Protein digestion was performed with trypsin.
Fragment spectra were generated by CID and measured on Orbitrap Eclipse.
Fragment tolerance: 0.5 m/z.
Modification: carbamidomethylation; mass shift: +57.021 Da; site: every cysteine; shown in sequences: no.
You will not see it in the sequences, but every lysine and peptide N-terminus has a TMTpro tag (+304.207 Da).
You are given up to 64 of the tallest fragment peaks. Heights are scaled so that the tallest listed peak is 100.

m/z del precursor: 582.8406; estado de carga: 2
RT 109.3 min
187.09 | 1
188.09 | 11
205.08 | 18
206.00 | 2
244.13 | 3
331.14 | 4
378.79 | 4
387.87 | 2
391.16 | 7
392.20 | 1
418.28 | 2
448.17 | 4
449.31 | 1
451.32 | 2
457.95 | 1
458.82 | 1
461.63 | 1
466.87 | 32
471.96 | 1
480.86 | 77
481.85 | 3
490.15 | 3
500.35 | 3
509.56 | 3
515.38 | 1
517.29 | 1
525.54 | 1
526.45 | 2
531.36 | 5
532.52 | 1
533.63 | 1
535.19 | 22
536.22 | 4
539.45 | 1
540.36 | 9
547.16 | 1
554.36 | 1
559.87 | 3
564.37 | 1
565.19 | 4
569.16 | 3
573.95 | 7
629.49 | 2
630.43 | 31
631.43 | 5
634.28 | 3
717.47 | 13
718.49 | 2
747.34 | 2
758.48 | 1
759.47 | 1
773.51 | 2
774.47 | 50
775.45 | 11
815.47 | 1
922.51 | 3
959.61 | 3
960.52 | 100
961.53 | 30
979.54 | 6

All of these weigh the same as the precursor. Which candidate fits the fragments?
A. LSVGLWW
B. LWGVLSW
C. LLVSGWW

Answer: C (LLVSGWW).

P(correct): 99%
Fragment annotation: 960.52 b6 | 774.47 b5 | 630.43 b3 | 961.53 b6 iso1 | 535.19 y4 | 205.08 y1 | 717.47 b4 | 188.09 y1-NH3 | 775.45 b5 iso1 | 391.16 y2 | 573.95 prec-H2O++ | 531.36 b2 | 631.43 b3 iso1 | 536.22 y4 iso1 | 448.17 y3 | 634.28 y5 | 718.49 b4 iso1 | 418.28 b1 | 449.31 y3 iso1 | 532.52 b2 iso1 | 392.20 y2 iso1